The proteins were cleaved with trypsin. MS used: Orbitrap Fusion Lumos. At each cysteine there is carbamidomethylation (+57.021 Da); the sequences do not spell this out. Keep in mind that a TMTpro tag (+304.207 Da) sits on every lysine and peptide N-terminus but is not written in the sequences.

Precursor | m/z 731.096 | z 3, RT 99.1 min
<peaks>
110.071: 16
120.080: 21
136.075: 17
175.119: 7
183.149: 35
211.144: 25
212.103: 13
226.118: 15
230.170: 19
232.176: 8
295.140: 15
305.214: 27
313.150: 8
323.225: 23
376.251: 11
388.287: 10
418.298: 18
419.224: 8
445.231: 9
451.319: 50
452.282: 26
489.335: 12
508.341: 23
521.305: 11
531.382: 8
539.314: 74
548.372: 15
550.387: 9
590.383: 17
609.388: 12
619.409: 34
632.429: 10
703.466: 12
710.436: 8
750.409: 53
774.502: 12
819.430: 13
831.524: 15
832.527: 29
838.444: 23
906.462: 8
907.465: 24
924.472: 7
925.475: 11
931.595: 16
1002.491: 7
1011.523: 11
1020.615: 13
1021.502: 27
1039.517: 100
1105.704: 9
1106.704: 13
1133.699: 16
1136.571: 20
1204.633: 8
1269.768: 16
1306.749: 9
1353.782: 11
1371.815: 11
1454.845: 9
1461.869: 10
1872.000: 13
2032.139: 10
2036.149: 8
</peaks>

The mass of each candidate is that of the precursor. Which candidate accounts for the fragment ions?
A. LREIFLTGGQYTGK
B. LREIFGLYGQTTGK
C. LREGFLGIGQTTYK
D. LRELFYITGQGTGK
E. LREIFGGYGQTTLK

Choice B, LREIFGLYGQTTGK. In terms of matched b and y ions, the counts are 4 for A, 8 for B, 4 for C, 4 for D and 4 for E.

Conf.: confident, 99%
Marked peaks: 120.08 [immonium F] | 136.08 [immonium Y] | 305.21 [cleaved tag] | 418.30 [b1] | 451.32 [y1] | 508.34 [y2] | 609.39 [y3] | 710.44 [y4] | 1020.62 [b6] | 1105.70 [a7] | 1133.70 [b7] | 1353.78 [b9]